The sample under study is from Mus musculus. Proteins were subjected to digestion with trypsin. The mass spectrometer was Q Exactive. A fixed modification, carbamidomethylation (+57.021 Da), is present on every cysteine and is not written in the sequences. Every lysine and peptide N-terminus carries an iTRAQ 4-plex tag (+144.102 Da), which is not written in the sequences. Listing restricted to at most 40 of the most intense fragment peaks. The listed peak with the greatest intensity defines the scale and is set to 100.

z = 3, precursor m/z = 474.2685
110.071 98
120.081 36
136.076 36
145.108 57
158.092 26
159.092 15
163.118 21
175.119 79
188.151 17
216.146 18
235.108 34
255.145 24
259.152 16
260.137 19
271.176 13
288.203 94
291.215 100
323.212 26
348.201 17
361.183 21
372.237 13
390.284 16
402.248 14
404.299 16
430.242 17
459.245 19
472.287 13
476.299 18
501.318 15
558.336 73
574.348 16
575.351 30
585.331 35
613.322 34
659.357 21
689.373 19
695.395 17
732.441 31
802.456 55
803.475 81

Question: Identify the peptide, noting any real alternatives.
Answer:
- AWGPGLHGGIVGR (very strong)

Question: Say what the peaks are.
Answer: 175.119: y1, 501.318: y5, 558.336: y6, 695.395: y7, 348.201: y7^2+, 216.146: b1, 459.245: b3, 613.322: b5, 158.092: y1-17, 188.151: a1, 585.331: a5, 110.071: imm H, 159.092: imm W, 145.108: cleaved tag

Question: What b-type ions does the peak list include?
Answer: b1, b3 and b5.

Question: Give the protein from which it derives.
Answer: Filamin-B (Flnb, Q80X90), residues 554 to 566.

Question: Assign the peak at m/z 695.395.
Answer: The signal at m/z 695.395 is annotated y7: the last 7 residues (HGGIVGR), charge 1+.